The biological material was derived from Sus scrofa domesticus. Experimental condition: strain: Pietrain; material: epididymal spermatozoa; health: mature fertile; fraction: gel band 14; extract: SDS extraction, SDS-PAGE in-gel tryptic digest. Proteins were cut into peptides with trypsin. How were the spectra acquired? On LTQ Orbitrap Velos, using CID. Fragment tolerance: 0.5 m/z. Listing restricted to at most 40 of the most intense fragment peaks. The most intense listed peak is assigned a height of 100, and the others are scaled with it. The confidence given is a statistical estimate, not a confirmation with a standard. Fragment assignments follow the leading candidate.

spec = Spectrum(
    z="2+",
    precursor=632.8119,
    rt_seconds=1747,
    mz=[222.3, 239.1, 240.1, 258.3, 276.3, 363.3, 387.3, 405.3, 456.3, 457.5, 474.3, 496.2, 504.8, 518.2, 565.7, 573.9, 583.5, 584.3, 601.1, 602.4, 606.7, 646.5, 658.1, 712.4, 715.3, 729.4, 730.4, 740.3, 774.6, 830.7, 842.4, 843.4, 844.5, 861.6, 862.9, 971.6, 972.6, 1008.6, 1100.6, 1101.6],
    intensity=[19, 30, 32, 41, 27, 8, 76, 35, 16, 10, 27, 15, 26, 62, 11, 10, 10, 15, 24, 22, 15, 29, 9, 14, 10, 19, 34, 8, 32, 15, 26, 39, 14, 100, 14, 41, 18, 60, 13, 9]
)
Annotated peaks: 276.3 = y2+, 405.3 = y3+, 518.2 = y4+, 646.5 = y5+, 774.6 = y6+, 861.6 = y7+, 1008.6 = y8+, 504.8 = y8++, 258.3 = y2-H2O+, 239.1 = b2-H2O+, 240.1 = b2-NH3+, 474.3 = b4-NH3+, 729.4 = b6-H2O+, 730.4 = b6-NH3+, 842.4 = b7-H2O+, 971.6 = b8-H2O+, 1100.6 = b9-H2O+, 387.3 = b3-NH3+ or y3-H2O+
Plausible peptides:
1) QQFSQQLEEK | firm, 99%
Modified residues: none; Theoretical neutral mass: 1263.6095 Da; Precursor error: -0.2 ppm; Share of listed intensity explained: 69%; Backbone bonds with an ion: 7 of 9; Neutral mass: 1263.609 Da